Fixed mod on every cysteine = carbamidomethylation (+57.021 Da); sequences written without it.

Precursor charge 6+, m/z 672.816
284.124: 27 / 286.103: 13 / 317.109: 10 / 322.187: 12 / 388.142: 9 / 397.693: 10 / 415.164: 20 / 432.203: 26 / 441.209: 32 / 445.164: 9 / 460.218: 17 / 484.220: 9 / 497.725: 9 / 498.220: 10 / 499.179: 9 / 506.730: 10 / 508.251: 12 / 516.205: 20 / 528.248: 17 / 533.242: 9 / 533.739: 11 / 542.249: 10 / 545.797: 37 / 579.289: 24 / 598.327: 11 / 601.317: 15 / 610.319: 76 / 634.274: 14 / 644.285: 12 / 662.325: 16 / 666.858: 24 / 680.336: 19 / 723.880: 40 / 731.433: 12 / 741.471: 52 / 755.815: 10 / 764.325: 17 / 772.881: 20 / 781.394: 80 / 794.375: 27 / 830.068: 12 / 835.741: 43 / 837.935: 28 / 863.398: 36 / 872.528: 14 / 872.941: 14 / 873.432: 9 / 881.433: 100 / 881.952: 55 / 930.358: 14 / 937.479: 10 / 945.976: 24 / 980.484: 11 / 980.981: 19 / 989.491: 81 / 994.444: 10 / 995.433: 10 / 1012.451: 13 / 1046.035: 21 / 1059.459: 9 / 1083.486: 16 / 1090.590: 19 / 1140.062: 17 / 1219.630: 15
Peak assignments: 284.124 int. PEG; 317.109 int. SDN; 322.187 b3; 397.693 b8++; 415.164 int. PEGM; 432.203 b9-H2O++; 441.209 b9++; 497.725 b10-H2O++; 498.220 b10-NH3++; 506.730 b10++; 508.251 b5; 528.248 int. PEGMI; 533.242 b11-H2O++; 533.739 b11-NH3++; 542.249 b11++; 545.797 y9++; 579.289 b6; 601.317 y10-H2O++; 610.319 y10++; 634.274 b13-H2O++; 662.325 b7-H2O; 666.858 y11++; 680.336 b7; 723.880 y12++; 741.471 y6; 755.815 b15-NH3++; 764.325 b15++; 772.881 y13-NH3++; 781.394 y13++; 794.375 b8; 835.741 y22+++; 837.935 y14++; 863.398 b9-H2O; 872.941 y15-NH3++; 945.976 y16++; 980.484 y17-H2O++; 980.981 y17-NH3++; 989.491 y17++; 994.444 b10-H2O; 995.433 b10-NH3; 1012.451 b10; 1046.035 y18++; 1083.486 b11; 1090.590 y9; 1140.062 y20++; 1219.630 y10
Possible peptides:
1) ALHGEATNSMASDNQPEGMISESLDNLESMMPNKVRK (prob. 0.99)
Mods: none; Elemental formula: C164H271N49O61S4; Theoretical neutral mass: 4030.8493 Da; Bond coverage: 20 of 36; Source protein: Double-stranded RNA-specific adenosine deaminase (ADAR, P55265); Location: 679-715; Organism: Homo sapiens; Neutral mass: 4030.852 Da

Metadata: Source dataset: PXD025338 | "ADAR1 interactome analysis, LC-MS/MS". This one is from Homo sapiens. Conditions of this sample: strain: HEK-293T; material: cells. Protease used: trypsin. The fragmentation method was HCD, and the measurements were made on Q Exactive.